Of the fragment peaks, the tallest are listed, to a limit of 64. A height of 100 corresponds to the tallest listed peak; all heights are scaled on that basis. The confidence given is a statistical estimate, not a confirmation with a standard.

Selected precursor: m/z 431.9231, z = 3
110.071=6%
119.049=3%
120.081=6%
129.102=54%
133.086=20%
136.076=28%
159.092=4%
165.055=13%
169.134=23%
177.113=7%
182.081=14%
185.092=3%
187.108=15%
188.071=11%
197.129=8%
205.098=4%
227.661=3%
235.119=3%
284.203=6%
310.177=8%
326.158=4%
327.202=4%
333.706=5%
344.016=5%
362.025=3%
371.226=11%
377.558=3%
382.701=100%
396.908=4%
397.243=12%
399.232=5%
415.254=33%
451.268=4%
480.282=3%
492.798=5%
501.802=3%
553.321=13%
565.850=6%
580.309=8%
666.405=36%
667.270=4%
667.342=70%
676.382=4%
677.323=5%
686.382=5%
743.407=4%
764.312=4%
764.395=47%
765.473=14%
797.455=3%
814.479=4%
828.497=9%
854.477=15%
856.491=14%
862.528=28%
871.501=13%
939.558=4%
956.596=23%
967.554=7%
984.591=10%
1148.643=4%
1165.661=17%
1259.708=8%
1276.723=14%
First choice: KTRIISDGLKY, confident, 99%
Mods: none | Elemental formula: C58H100N16O17 | Calculated mass: 1292.7452 Da | Matched intensity: 19% | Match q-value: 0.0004 | Protein: DNA-directed RNA polymerase II subunit RPB2 (POLR2B, P30876) | Location: 436-446 | Taxon: Homo sapiens | Precursor neutral mass: 1292.747 Da
Peak labels: y1 +Y = 182.08, y2 +K = 310.18, y4 +GL = 480.28, y10 = 1165.66, b7 = 814.48, b8 +G = 871.50, b9 +L = 984.59, b9^2 = 492.80, y10-17 = 1148.64, b7-17 = 797.46, b7-17^2 = 399.23, b8-17 = 854.48, b9-17 = 967.55, a9 = 956.60, imm. Y = 136.08

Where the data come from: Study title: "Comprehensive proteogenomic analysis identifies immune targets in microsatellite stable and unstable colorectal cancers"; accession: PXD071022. The biological source of the sample is Homo sapiens. Experimental condition: material: primary tumor tissue (colon); clinical group: colorectal adenocarcinoma; extract: HLA class I peptides (W6/32 immunoprecipitation). Note that the peptides were measured with no protease digestion. MS instrument: Orbitrap Ascend.